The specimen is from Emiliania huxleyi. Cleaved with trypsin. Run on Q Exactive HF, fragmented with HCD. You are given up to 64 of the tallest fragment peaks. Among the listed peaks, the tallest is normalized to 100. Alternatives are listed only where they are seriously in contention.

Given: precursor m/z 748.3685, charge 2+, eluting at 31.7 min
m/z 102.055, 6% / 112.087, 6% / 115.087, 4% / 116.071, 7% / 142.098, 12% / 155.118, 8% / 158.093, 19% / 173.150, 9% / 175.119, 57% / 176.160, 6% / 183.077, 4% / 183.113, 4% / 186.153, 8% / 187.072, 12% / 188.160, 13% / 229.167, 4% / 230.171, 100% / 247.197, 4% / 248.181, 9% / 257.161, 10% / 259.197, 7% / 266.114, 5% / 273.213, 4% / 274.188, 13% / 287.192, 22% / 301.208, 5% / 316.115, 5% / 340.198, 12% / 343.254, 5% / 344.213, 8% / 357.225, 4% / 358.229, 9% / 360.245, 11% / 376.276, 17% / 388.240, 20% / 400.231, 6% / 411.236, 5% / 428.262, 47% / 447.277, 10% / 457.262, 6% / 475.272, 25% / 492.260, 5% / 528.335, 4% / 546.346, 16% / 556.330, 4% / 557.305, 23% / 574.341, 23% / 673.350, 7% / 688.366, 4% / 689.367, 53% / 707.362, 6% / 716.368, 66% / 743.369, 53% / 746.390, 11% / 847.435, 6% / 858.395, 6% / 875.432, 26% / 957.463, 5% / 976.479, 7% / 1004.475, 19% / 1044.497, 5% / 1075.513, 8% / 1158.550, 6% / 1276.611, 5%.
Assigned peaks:
mz,ion
230.171,tag ion
716.368,p-CH4SO 2+
175.119,y1
743.369,y7-CH4SO
689.367,b5
428.262,y4-CH4SO
875.432,b7
475.272,b3
557.305,y5-CH4SO
574.341,b4
287.192,b1
388.240,b2
158.093,y1-NH3
1004.475,b8
546.346,a4
274.188,y2
360.245,a2
746.390,b6
447.277,a3
257.161,y2-NH3
1075.513,b9
976.479,a8
259.197,a1
102.055,E immonium
457.262,b3-H2O
847.435,a7
112.087,R-NH3 immonium
858.395,y8-CH4SO
1158.550,b10-CH4SO
316.115,GEE internal
1044.497,y10-CH4SO
492.260,y4
957.463,y9-CH4SO
556.330,b4-H2O
357.225,y3-CH4SO
Leading candidate: [+229.1629]-GTSVDGEEAM[+15.9949]VR - very strong
PTMs: a TMT 6/10/11-plex tag on the N-terminus and oxidation on M10
Formula: C57[13C]4H103N16[15N]O24S
Error: +2.5 ppm
Explained intensity: 77%
From protein: Tr-type G domain-containing protein (EHUX00137_LOCUS10795, A0A7S3RYX1)
Protein positions: 367-378